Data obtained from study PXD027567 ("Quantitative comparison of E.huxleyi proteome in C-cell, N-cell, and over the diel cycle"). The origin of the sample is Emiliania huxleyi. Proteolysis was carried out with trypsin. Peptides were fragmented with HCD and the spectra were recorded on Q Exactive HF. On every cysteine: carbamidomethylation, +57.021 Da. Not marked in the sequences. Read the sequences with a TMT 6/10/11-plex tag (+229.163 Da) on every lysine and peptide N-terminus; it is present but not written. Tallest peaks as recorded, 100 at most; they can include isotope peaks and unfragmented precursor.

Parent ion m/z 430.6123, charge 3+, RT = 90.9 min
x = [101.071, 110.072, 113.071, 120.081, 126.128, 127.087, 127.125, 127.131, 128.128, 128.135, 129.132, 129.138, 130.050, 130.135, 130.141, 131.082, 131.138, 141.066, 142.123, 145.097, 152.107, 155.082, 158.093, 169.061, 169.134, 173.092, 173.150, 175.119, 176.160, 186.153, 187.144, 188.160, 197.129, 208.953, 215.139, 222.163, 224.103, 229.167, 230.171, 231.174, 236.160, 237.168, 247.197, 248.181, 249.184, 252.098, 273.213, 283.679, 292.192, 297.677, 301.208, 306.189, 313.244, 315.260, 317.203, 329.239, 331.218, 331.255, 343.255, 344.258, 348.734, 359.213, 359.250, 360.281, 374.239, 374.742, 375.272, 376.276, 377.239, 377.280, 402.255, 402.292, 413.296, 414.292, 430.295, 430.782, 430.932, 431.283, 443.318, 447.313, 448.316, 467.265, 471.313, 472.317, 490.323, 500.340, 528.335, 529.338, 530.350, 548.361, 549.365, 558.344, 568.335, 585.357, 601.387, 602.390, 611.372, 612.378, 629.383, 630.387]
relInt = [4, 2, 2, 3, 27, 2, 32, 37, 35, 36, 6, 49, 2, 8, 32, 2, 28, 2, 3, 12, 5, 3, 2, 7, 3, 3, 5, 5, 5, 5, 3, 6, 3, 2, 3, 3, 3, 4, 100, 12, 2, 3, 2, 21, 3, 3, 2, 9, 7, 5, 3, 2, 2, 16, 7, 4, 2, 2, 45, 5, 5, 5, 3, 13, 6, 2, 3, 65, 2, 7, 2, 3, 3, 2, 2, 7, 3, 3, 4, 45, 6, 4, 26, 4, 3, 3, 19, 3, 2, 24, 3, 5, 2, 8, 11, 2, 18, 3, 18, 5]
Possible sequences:
#1 LQGTLTAK 0.50
#2 LQGTITAK 0.50
Mass alone cannot separate the I and L versions.
Measured neutral mass: 1288.815 Da
Annotation (best match): 101.071 imm Q, 126.128 reporter, 127.125 reporter, 127.131 reporter, 128.128 reporter, 128.135 reporter, 129.132 reporter, 129.138 reporter, 130.135 reporter, 130.141 reporter, 131.138 reporter, 145.097 int TA-CO, 155.082 int TA-H2O, 173.092 int TA, 187.144 int TL-CO, 197.129 int TL-H2O, 215.139 int TL, 230.171 cleaved tag, 231.174 cleaved tag isotope, 315.260 a1+, 343.255 b1+, 344.258 b1+ isotope, 359.250 y1-NH3+, 376.276 y1+, 377.280 y1+ isotope, 443.318 a2+, 447.313 y2+, 448.316 y2+ isotope, 471.313 b2+, 472.317 b2+ isotope, 500.340 a3+, 528.335 b3+, 529.338 b3+ isotope, 530.350 y3-H2O+, 548.361 y3+, 549.365 y3+ isotope, 601.387 a4+, 602.390 a4+ isotope, 611.372 b4-H2O+, 612.378 b4-H2O+ isotope, 629.383 b4+, 630.387 b4+ isotope